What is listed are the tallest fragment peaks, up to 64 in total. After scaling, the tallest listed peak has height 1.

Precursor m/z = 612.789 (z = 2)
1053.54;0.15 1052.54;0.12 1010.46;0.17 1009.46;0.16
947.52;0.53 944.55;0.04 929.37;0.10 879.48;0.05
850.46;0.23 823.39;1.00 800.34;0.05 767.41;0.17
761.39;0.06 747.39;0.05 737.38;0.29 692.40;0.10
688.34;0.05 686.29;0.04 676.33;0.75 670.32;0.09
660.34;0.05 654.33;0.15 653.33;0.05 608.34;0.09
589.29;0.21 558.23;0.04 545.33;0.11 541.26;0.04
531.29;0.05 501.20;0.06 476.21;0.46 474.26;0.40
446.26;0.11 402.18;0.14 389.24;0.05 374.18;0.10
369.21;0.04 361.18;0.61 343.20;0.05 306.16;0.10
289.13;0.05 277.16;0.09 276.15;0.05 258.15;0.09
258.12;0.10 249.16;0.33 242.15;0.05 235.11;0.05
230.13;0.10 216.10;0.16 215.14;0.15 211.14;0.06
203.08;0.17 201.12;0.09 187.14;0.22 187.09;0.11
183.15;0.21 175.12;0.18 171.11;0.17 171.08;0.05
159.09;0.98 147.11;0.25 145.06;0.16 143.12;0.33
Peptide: SGAWFSIN[+0.9840]GER
Match confidence: secure, 99%
PTMs: deamidation on N8 | Chemical formula: C54H77N15O18 | Monoisotopic mass: 1223.5571 Da | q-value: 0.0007 | Protein match: Protein RecA (recA, P62212) | Protein positions: 297-307 | Taxon: Bdellovibrio bacteriovorus | Measured neutral mass: 1223.563 Da
Assigned peaks:
- 145.06: b2
- 159.09: imm(W)
- 175.12: y1
- 201.12: int. SI
- 216.10: b3
- 230.13: int. AW-CO
- 235.11: int. FS
- 258.12: int. AW
- 361.18: y3
- 374.18: a4
- 402.18: b4
- 476.21: y4
- 589.29: y5
- 676.33: y6
- 823.39: y7

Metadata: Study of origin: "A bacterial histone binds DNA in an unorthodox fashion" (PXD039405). Digested with trypsin. Fragmentation used: HCD.